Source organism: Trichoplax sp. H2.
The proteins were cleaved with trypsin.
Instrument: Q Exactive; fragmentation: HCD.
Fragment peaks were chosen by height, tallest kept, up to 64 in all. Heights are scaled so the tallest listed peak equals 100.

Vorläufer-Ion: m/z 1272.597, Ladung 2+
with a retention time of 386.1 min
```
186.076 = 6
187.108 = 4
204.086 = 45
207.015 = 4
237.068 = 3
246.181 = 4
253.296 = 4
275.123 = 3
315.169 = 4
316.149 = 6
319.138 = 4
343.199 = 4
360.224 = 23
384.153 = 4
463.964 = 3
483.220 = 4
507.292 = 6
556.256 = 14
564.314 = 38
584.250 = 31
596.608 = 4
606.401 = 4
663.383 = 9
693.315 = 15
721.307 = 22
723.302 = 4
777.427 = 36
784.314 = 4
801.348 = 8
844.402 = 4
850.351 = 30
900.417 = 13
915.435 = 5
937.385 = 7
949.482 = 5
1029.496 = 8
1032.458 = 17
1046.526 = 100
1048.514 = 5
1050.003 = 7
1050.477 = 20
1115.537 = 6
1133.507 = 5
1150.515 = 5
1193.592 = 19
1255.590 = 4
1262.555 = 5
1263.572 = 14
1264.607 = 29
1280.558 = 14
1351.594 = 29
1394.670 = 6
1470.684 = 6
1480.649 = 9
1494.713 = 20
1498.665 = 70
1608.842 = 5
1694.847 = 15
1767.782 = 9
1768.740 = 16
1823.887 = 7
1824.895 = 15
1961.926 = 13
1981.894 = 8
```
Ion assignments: 246.181 [y2]; 360.224 [y3]; 507.292 [y4]; 564.314 [y5]; 663.383 [y6]; 777.427 [y7]; 949.482 [y9]; 1046.526 [y10]; 1193.592 [y11]; 1494.713 [y14]; 1694.847 [y16]; 1823.887 [y17]; 187.108 [b2]; 316.149 [b3]; 584.250 [b5]; 721.307 [b6]; 850.351 [b7]; 937.385 [b8]; 1050.477 [b9]; 1280.558 [b11]; 1351.594 [b12]; 1498.665 [b13]; 343.199 [y3-NH3]; 1029.496 [y10-NH3]; 1032.458 [b9-H2O]; 1133.507 [b10-H2O]; 1262.555 [b11-H2O]; 1480.649 [b13-H2O]; 556.256 [a5]; 693.315 [a6]; 275.123 [int HH]; 319.138 [int GFN]; 384.153 [int PGDN]; 483.220 [int PGDNV]; 1824.895 [y17 13C]
Peptide call: SVEMHHESLTEAFPGDNVGFNVK
Est. probability: 99%
Modified residues: none
Chemical formula: C111H166N30O37S
Calculated mass: 2543.1751 Da
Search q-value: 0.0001
Measured neutral mass: 2543.179 Da